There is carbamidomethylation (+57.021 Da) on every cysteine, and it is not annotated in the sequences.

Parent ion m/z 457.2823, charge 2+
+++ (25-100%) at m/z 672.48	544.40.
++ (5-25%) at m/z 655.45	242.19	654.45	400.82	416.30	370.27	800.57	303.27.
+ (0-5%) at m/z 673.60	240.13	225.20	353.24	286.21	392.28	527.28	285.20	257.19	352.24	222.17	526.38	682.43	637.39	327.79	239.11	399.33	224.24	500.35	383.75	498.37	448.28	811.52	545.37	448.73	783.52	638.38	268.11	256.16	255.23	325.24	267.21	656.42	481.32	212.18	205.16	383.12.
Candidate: LKQQLQR
Conf.: 0.98
Mods: none
Mass error: -0.5 ppm
Share of listed intensity explained: 84%
Bonds covered: 5 of 6
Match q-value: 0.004
Source protein: Protein FAM117A (FAM117A, Q9C073)
Location: 158-164
Taxon: Homo sapiens
Stretches of unproven order: Q6-R7
Marked peaks: y2 (303.27); y3 (416.30); y4 (544.40); y5 (672.48); y6 (800.57); y6²⁺ (400.82); b2 (242.19); b3 (370.27); y2-H2O (285.20); y2-NH3 (286.21); y3-NH3 (399.33); y4-H2O (526.38); y4-NH3 (527.28); y5-H2O (654.45); y5-NH3 (655.45); b2-NH3 (225.20); b3-H2O (352.24); b3-NH3 (353.24); y4+i (545.37); y5-NH3+i (656.42); y5+i (673.60)

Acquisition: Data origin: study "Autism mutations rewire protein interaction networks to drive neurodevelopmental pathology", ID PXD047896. This sample is of Homo sapiens origin. Sample conditions: method: Orbitrap Fusion Lumos, label-free. Protein digestion was performed with trypsin. Fragment ions were generated by HCD. Fragment tolerance: 0.5 m/z.